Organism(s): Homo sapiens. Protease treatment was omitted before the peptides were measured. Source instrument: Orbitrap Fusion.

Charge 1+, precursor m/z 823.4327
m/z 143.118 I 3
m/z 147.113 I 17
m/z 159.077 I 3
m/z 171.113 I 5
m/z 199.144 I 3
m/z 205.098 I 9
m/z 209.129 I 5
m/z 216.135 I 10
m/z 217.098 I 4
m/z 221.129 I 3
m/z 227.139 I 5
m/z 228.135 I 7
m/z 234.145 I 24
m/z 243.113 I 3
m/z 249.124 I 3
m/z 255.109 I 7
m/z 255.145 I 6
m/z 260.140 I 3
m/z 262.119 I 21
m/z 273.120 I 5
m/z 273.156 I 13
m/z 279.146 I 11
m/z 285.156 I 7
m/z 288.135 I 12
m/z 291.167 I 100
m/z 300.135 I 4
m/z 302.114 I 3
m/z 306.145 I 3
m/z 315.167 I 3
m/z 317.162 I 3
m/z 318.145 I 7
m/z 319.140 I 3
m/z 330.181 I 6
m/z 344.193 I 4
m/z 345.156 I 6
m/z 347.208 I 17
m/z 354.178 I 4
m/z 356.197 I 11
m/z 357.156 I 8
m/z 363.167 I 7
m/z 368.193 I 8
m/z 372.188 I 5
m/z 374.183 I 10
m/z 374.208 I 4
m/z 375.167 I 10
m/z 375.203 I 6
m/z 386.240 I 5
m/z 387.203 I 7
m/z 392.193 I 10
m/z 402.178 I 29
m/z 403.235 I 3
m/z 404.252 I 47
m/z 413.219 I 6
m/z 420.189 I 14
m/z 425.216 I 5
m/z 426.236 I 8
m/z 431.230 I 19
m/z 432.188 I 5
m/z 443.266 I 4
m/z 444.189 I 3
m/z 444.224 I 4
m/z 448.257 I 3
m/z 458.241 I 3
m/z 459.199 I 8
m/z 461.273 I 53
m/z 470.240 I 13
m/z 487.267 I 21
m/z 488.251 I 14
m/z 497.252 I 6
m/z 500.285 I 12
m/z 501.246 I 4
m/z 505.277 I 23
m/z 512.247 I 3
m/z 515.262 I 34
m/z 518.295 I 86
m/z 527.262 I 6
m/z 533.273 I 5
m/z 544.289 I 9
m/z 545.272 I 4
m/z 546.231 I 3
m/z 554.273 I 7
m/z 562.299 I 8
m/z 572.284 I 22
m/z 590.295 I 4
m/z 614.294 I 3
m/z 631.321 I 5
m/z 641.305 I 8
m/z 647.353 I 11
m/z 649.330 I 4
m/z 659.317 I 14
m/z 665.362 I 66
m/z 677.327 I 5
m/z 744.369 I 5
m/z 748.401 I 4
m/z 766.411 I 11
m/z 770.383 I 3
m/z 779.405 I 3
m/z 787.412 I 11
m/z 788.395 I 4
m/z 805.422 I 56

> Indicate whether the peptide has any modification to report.
No modifications to list.

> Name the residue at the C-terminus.
K, that is, lysine.

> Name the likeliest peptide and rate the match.
GTFGGLGSK [confident]

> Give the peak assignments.
147.113: y1+ | 234.145: y2+ | 291.167: y3+ | 404.252: y4+ | 461.273: y5+ | 518.295: y6+ | 665.362: y7+ | 766.411: y8+ | 159.077: b2+ | 306.145: b3+ | 363.167: b4+ | 420.189: b5+ | 533.273: b6+ | 590.295: b7+ | 677.327: b8+ | 216.135: y2-H2O+ | 273.156: y3-H2O+ | 386.240: y4-H2O+ | 443.266: y5-H2O+ | 500.285: y6-H2O+ | 647.353: y7-H2O+ | 748.401: y8-H2O+ | 345.156: b4-H2O+ | 402.178: b5-H2O+ | 515.262: b6-H2O+ | 572.284: b7-H2O+ | 659.317: b8-H2O+ | 392.193: a5+ | 505.277: a6+ | 562.299: a7+ | 649.330: a8+ | 805.422: precursor-H2O+ | 143.118: internal GL-CO | 171.113: internal GL | 205.098: internal FG | 221.129: internal TF-CO | 228.135: internal GGL | 249.124: internal TF | 262.119: internal FGG | 285.156: internal GGLG | 315.167: internal GLGS | 375.203: internal FGGL

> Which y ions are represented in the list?
y1, y2, y3, y4, y5, y6, y7 and y8.

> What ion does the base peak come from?
m/z 291.167 is identified as y3+, representing the last 3 residues (GSK), charge 1+.

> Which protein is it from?
Neuroblast differentiation-associated protein AHNAK (AHNAK, Q09666), residues 5823 to 5831.

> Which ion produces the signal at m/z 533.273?
The ion b6+ accounts for m/z 533.273: the first 6 residues (GTFGGL), charge 1+.